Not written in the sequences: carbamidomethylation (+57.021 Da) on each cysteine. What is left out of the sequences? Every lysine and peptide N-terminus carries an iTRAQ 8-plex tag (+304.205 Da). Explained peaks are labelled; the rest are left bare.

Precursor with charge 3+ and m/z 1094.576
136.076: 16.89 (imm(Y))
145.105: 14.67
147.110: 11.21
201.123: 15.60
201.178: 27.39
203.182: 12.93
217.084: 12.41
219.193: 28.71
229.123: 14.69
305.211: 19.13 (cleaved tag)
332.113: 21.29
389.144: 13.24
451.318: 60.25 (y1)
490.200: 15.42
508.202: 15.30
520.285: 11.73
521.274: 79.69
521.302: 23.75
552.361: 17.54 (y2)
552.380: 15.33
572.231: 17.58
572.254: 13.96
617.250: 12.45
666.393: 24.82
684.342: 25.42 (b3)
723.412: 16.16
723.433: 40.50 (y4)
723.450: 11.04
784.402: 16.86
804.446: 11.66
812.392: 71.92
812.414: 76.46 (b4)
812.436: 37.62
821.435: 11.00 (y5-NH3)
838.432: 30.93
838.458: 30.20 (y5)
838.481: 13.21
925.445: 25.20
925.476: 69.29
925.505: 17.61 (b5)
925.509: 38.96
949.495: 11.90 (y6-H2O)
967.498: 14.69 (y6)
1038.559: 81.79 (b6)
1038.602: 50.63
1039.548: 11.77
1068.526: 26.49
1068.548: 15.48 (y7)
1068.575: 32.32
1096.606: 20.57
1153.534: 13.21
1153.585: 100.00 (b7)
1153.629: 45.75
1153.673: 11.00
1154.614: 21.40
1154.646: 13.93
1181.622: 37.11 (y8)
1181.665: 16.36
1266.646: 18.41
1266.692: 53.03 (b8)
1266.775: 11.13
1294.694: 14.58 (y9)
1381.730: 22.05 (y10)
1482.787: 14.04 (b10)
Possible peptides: {"TDYQLIDISEDGFVSLLTEN(deam)GNTK": "99%"}
Mods: deamidation on N20; Formula: C130[13C]14H229N33[15N]2O51; Backbone bonds with an ion: 16 of 23

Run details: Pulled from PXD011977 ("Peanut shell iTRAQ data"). organism=Arachis hypogaea. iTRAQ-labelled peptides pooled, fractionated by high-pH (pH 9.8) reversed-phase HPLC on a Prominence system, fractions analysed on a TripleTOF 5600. Experimental condition: run type: fraction series; material: shell; extract: high-pH reversed-phase peptide fraction; itraq channels: mixed treatment conditions. Cleaved with trypsin. Instrument for these spectra: TripleTOF 5600.